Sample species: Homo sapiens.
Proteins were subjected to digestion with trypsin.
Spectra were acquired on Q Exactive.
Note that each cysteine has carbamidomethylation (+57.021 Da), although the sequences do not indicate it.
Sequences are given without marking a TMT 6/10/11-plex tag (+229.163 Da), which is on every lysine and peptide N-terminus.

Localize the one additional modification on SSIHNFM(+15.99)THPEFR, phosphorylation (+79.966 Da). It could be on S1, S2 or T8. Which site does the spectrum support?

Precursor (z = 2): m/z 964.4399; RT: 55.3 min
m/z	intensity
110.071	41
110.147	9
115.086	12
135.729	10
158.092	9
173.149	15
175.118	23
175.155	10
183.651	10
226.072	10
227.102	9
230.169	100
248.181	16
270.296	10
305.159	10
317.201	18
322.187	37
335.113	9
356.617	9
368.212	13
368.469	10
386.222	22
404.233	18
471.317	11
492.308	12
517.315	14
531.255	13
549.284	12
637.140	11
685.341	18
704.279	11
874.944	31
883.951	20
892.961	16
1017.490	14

The site that agrees with b2 at 404.233 and b3 at 517.315 is T8 and not S2. Modification at T8 explains b1 at 317.201, b2 at 404.233 and b3 at 517.315; modification at S1 does not. The modified site is T8, giving SSIHNFM(+15.99)T(+79.97)HPEFR.

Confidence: 0.98
Peak labels: 175.118 y1, 322.187 y2, 685.341 y5, 317.201 b1, 404.233 b2, 517.315 b3, 158.092 y1-NH3, 305.159 y2-NH3, 531.255 y4-NH3, 386.222 b2-H2O, 110.071 imm. H, 230.169 cleaved tag